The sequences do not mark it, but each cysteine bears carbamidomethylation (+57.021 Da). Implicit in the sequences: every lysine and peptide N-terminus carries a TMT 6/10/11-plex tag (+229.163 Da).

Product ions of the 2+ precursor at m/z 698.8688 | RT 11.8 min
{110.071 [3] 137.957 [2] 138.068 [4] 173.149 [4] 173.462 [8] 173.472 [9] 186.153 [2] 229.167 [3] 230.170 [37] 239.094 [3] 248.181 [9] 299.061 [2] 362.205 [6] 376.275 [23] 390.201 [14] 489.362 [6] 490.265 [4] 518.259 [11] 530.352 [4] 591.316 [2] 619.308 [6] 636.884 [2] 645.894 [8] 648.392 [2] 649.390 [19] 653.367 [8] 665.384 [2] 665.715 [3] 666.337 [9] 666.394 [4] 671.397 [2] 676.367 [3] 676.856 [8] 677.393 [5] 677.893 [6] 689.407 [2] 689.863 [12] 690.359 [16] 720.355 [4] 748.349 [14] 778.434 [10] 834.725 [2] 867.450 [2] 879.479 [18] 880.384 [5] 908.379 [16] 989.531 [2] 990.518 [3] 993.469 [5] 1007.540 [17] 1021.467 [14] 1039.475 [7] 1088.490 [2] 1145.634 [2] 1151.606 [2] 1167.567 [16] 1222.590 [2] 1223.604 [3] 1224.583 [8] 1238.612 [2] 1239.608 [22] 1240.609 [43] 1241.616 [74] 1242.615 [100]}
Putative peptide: CQTECIK (confident)
Elemental formula: C52[13C]8H103N13[15N]2O18S2
Calculated mass: 1395.7256 Da
From protein: Monooxygenase-like protein (CTHT_0060950, G0SF64)
Protein's organism: Chaetomium thermophilum
Residues the ladder does not order: none
Fragment assignments:
{110.071 [3](?) 137.957 [2](?) 138.068 [4](?) 173.149 [4](?) 173.462 [8](?) 173.472 [9](?) 186.153 [2](?) 229.167 [3](?) 230.170 [37](intact tag) 239.094 [3](?) 248.181 [9](?) 299.061 [2](?) 362.205 [6](a1) 376.275 [23](y1) 390.201 [14](b1) 489.362 [6](y2) 490.265 [4](a2) 518.259 [11](b2) 530.352 [4](?) 591.316 [2](a3) 619.308 [6](b3) 636.884 [2](?) 645.894 [8](?) 648.392 [2](?) 649.390 [19](y3) 653.367 [8](?) 665.384 [2](?) 665.715 [3](?) 666.337 [9](?) 666.394 [4](?) 671.397 [2](?) 676.367 [3](?) 676.856 [8](?) 677.393 [5](?) 677.893 [6](?) 689.407 [2](?) 689.863 [12](precursor-H2O 2+) 690.359 [16](precursor-NH3 2+) 720.355 [4](a4) 748.349 [14](b4) 778.434 [10](y4) 834.725 [2](?) 867.450 [2](?) 879.479 [18](y5) 880.384 [5](a5) 908.379 [16](b5) 989.531 [2](y6-H2O) 990.518 [3](y6-NH3) 993.469 [5](a6) 1007.540 [17](y6) 1021.467 [14](b6) 1039.475 [7](?) 1088.490 [2](?) 1145.634 [2](?) 1151.606 [2](?) 1167.567 [16](?) 1222.590 [2](?) 1223.604 [3](?) 1224.583 [8](?) 1238.612 [2](?) 1239.608 [22](?) 1240.609 [43](?) 1241.616 [74](?) 1242.615 [100](?)}

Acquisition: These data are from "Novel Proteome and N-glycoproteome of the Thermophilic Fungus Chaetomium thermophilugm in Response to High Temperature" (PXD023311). The sample analysed here came from Thermochaetoides thermophila. Experimental condition: strain: CGMCC 3.17990; material: mycelium; medium: CCM medium; time: 3 days growth; temperature: 30, 50 and 55 °C mixed in one TMT set; fraction: 15. Proteolytic enzyme: trypsin. Instrument: Q Exactive Plus; fragmentation: HCD.